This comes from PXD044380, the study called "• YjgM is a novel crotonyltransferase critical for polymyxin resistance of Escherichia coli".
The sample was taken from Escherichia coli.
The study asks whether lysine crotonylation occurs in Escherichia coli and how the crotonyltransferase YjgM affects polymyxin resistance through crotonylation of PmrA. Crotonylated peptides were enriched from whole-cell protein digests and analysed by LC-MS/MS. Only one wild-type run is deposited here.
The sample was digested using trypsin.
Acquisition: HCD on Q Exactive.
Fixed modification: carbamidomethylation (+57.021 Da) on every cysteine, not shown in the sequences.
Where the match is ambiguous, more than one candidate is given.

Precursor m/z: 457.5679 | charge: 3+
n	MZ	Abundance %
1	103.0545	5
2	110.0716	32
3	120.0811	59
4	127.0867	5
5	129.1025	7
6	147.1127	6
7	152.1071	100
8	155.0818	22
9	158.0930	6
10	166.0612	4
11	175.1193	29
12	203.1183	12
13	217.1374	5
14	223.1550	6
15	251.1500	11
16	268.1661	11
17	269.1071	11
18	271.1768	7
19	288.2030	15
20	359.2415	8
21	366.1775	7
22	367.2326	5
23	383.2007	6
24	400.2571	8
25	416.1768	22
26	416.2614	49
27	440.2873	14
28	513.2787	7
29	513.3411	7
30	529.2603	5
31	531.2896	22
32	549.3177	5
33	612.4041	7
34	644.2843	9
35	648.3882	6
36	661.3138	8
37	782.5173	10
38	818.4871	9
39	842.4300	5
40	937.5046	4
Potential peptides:
1. FMHLDK(cr)DGAIR - confident, 99%
Modifications: crotonylation on K6
Chemical formula: C61H95N17O17S
Calculated monoisotopic mass: 1369.6813 Da
Mass error: +0.4 ppm
Explained intensity: 54%
Bond coverage: 8 of 10
Protein match: Phosphoglucomutase (pgm, P36938)
Position in protein: 268-278
Protein's organism: Escherichia coli
Peak identities: 110.0716: Imm-H | 120.0811: Imm-F | 158.0930: y1-NH3 | 175.1193: y1 | 223.1550: int(HL-CO) | 251.1500: int(HL) | 269.1071: int(MH) | 271.1768: y2-NH3 | 288.2030: y2 | 359.2415: y3 | 366.1775: int(HLD) | 416.1768: b3 | 416.2614: y4 | 513.2787: y5-H2O | 529.2603: b4 | 531.2896: y5 | 644.2843: b5 | 842.4300: y7 | 937.5046: y8-H2O